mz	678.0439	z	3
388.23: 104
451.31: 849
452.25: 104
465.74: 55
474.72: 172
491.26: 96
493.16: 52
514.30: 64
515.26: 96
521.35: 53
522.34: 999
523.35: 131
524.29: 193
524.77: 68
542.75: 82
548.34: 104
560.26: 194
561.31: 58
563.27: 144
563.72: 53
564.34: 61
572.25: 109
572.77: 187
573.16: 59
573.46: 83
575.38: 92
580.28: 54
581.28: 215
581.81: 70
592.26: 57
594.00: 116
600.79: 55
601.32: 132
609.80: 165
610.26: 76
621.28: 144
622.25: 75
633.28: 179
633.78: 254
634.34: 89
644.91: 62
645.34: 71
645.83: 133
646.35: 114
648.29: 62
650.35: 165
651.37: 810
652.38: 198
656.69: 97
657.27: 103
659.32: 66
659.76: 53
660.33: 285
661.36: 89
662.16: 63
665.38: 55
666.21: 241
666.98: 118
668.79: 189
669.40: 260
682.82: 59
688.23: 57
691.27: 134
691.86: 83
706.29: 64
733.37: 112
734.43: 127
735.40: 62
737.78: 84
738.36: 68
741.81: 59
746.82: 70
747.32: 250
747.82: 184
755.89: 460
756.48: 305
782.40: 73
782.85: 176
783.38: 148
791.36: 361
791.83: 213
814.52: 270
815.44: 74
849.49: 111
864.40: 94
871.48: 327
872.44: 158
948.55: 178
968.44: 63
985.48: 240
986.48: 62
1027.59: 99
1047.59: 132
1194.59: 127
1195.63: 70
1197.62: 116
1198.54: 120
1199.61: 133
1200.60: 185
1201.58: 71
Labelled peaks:
m/z 451.31: y1
m/z 522.34: y2
m/z 651.37: y3
m/z 814.52: y4
m/z 871.48: y5
m/z 985.48: y6
m/z 493.16: y6++
m/z 542.75: y7++
m/z 592.26: y8++
m/z 849.49: b5
m/z 948.55: b6
m/z 474.72: b6++
m/z 1047.59: b7
m/z 524.29: b7++
m/z 581.28: b8++
m/z 609.80: b9++
m/z 691.27: b10++
m/z 755.89: b11++
m/z 791.36: b12++
m/z 1200.60: b9-H2O
m/z 782.40: b12-H2O++
m/z 452.25: y1 iso1
m/z 523.35: y2 iso1
m/z 652.38: y3 iso1
m/z 815.44: y4 iso1
m/z 872.44: y5 iso1
m/z 986.48: y6 iso1
Best candidate: TDK[TMTpro]AEVVNGYEAK[TMTpro]
Posterior probability: 0.99
Mods: a TMTpro tag on K3 and a TMTpro tag on K13; Calculated monoisotopic mass: 2031.1134 Da; Error: -1.7 ppm; Cleavages seen: 8 of 12; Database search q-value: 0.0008; Protein match: Ankyrin repeat domain-containing protein 13A (ANKRD13A, Q8IZ07); Species: Homo sapiens; Neutral mass: 2031.110 Da

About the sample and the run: The biological material was derived from Homo sapiens. The sample: strain: Ramos; material: cells; extract: streptavidin enrichment of probe-labelled proteins (protein-directed ABPP); method: TMT multiplex, MS3, Orbitrap; multiplexed conditions: DMSO or competitors FWG-1A, FWG-1B, FWG-2A, FWG-2B (50 µM, 3 h) followed by alkyne probes FWG-3A, FWG-3B, FWG-4A, FWG-4B (10 µM, 1 h); fraction: 05. The protease here was trypsin. Ion dissociation was performed by CID. MS2 resolution: low (0.5 m/z tolerance).